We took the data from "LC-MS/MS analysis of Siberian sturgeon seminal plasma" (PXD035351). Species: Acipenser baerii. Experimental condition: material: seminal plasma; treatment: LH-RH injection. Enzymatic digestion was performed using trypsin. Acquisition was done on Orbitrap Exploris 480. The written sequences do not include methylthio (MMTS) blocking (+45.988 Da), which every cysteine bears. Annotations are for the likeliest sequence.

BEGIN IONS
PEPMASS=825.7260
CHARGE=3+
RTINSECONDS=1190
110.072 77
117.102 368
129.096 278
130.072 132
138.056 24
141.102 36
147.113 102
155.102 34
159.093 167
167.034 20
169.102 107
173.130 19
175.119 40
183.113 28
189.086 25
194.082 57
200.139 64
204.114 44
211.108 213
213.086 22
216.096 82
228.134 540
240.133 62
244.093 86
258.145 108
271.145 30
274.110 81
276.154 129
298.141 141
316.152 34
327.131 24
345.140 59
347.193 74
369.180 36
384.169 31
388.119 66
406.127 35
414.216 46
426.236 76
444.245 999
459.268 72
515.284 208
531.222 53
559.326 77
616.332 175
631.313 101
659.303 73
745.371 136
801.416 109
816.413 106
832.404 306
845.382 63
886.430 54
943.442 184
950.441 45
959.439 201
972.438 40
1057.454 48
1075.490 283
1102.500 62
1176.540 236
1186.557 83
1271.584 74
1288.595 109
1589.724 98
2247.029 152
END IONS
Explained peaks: y1 = 147.113, y2 = 276.154, y3 = 347.193, y4 = 444.245, y5 = 515.284, y5++ = 258.145, y6 = 616.332, y7 = 745.371, y8 = 832.404, y10 = 1075.490, y11 = 1176.540, y15 = 1589.724, b2 = 228.134, b3 = 414.216, b10 = 1186.557, y4-H2O = 426.236, y9-NH3 = 943.442, b2-NH3 = 211.108, b17-NH3++ = 972.438, a2 = 200.139, int TN = 216.096, int APA = 240.133, int NE = 244.093, int PAE = 298.141, int TNE-H2O = 327.131, int TNE = 345.140, int APAE = 369.180, int WTNE = 531.222, W immonium = 159.093
Proposed peptides:
* VQWTNEKGENLTDQSETAPAEK: 0.99
Formula: C104H163N29O41
Error: +0.0 ppm
Share of listed intensity explained: 62%
Bonds covered: 14 of 21
Protein match: Butyrophilin-like protein 1 (Btnl1, A0AAD8CR88)
Protein positions: 65-86
Neutral mass: 2474.156 Da
Residues whose order the peaks leave open: V1-Q2, T4-K7, G8-N10, D13-Q14